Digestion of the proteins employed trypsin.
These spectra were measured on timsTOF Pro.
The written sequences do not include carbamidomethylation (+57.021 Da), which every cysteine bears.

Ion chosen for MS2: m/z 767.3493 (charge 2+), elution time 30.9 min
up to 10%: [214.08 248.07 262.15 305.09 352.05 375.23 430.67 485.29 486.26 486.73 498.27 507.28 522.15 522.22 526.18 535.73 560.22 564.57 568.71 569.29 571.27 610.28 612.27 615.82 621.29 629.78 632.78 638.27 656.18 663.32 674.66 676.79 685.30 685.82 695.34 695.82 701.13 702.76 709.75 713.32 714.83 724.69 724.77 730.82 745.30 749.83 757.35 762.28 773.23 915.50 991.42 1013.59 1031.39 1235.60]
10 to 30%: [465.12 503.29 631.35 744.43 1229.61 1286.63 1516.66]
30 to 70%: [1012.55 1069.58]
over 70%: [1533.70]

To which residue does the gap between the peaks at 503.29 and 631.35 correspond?
For a gap of 128.06, the match is glutamine (Q), with residue mass 128.06.

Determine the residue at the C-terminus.
Residue: arginine (R).

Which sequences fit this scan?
{"SCGCGPGNLQQLSR": 0.99}

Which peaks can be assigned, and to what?
b(2) 248.07 | y(2) 262.15 | b(3) 305.09 | y(3) 375.23 | b(4) 465.12 | y(4)-H2O 485.29 | y(4)-NH3 486.26 | y(9)-NH3 2+ 498.27 | y(4) 503.29 | b(5) 522.15 | y(5) 631.35 | y(13)-H2O 2+ 714.83 | y(6) 744.43 | b(8)-NH3 773.23 | y(8) 915.50 | y(9) 1012.55 | b(10) 1031.39 | y(10) 1069.58 | y(11) 1229.61 | y(12) 1286.63 | precursor 1533.70